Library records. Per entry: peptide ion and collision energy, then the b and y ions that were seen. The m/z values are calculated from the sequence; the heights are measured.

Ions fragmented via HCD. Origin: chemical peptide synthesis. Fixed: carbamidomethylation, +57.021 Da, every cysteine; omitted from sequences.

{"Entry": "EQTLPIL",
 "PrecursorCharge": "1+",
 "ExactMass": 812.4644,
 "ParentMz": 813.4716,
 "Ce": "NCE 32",
 "ions": {"245.186": [118, "y2"], "258.108": [306, "b2"], "342.239": [1000, "y3"], "359.156": [459, "b3"], "455.323": [59, "y4"], "472.240": [35, "b4"], "569.293": [24, "b5"]}}

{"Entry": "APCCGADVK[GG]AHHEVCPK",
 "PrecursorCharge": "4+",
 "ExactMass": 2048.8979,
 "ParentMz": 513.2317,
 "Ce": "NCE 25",
 "ions": {"169.097": [90, "b2"], "244.166": [80, "y2"], "329.128": [70, "b3"], "385.187": [360, "y6(2+)"], "404.196": [30, "y3"], "407.205": [130, "y9(3+)"], "440.228": [420, "y10(3+)"], "453.716": [90, "y7(2+)"], "473.540": [40, "b12(3+)"], "478.570": [270, "y11(3+)"], "489.158": [40, "b4"], "489.235": [460, "y8(2+)"], "502.249": [100, "y12(3+)"], "503.265": [80, "y4"], "516.554": [20, "b13(3+)"], "521.256": [50, "y13(3+)"], "546.180": [360, "b5"], "574.600": [130, "y14(3+)"], "610.304": [1000, "y9(2+)"], "617.217": [200, "b6"], "627.943": [880, "y15(3+)"], "632.307": [140, "y5"], "641.277": [150, "b11(2+)"], "659.838": [390, "y10(2+)"], "660.294": [920, "y16(3+)"], "717.351": [620, "y11(2+)"], "732.244": [520, "b7"], "752.870": [70, "y12(2+)"], "769.366": [50, "y6"], "781.381": [160, "y13(2+)"], "831.312": [70, "b8"], "861.396": [50, "y14(2+)"]}}

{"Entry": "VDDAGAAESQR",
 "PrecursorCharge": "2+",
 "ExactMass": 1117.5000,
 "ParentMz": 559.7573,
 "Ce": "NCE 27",
 "ions": {"175.119": [60, "y1"], "215.103": [400, "b2"], "303.178": [40, "y2"], "330.130": [560, "b3"], "359.678": [20, "y7(2+)"], "390.210": [180, "y3"], "395.196": [20, "y8(2+)"], "401.167": [180, "b4"], "452.710": [40, "y9(2+)"], "458.188": [60, "b5"], "510.223": [20, "y10(2+)"], "519.252": [290, "y4"], "529.225": [90, "b6"], "590.289": [690, "y5"], "600.262": [40, "b7"], "661.326": [300, "y6"], "718.348": [1000, "y7"], "729.305": [20, "b8"], "789.385": [270, "y8"], "904.412": [430, "y9"], "1019.439": [220, "y10"]}}

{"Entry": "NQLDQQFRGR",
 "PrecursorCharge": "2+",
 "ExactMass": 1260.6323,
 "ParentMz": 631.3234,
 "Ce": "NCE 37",
 "ions": {"175.119": [180, "y1"], "232.140": [190, "y2"], "243.109": [550, "b2"], "332.188": [30, "y5(2+)"], "356.193": [110, "b3"], "396.217": [1000, "y6(2+)"], "453.731": [50, "y7(2+)"], "471.220": [50, "b4"], "510.273": [70, "y8(2+)"], "515.757": [20, "b8(2+)"], "535.310": [40, "y4"], "544.268": [20, "b9(2+)"], "574.302": [100, "y9(2+)"], "599.278": [20, "b5"], "663.369": [40, "y5"], "791.427": [100, "y6"], "874.405": [20, "b7"], "906.454": [70, "y7"], "1019.538": [70, "y8"], "1030.506": [70, "b8"], "1087.528": [30, "b9"]}}